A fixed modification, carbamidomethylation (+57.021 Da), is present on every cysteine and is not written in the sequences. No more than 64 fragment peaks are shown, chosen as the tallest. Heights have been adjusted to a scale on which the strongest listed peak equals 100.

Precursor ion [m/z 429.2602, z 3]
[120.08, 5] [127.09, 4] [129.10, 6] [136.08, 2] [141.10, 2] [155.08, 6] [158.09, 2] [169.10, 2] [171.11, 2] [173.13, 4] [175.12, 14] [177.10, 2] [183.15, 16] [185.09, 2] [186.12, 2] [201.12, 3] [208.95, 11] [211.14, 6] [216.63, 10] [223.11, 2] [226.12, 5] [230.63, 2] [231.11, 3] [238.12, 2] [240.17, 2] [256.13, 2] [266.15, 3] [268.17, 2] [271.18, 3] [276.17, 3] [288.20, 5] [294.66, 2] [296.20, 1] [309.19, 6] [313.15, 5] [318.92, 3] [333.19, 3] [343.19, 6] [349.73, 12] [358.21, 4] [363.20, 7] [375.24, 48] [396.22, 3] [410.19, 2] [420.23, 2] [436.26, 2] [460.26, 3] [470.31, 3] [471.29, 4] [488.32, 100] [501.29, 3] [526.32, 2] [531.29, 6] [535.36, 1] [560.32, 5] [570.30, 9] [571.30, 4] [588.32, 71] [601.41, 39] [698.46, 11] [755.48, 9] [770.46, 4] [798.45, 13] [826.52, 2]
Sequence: KFSPAGPILSIR
Confidence in the match: 0.99
Molecular formula: C60H100N16O15 | Error: +2.6 ppm | Share of listed intensity explained: 86% | Residues the ladder does not order: K1-F2
Matched peaks: 488.32: y4, 588.32: b6, 375.24: y3, 601.41: y5, 183.15: int PI-28, 175.12: y1, 798.45: b8, 349.73: y6^2, 698.46: y6, 755.48: y7, 570.30: b6-18, 363.20: b3, 155.08: int GP, 343.19: b7^2, 531.29: b5, 211.14: int PI, 120.08: immonium F, 560.32: a6, 226.12: int PAG, 288.20: y2, 313.15: int SPAG, 173.13: int LS-28, 127.09: int GP-28, 770.46: a8, 358.21: y3-17, 471.29: y4-17, 271.18: y2-17, 470.31: y4-18, 201.12: int LS, 460.26: b4, 276.17: b2, 266.15: b5^2, 158.09: y1-17, 230.63: b4^2, 141.10: int PA-28, 268.17: int GPI, 238.12: int SPA-18, 826.52: y8, 256.13: int SPA, 436.26: int PAGPI, 169.10: int PA, 294.66: b6^2, 185.09: int SP

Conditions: Taxon: Homo sapiens. For these spectra the fragmentation method was HCD.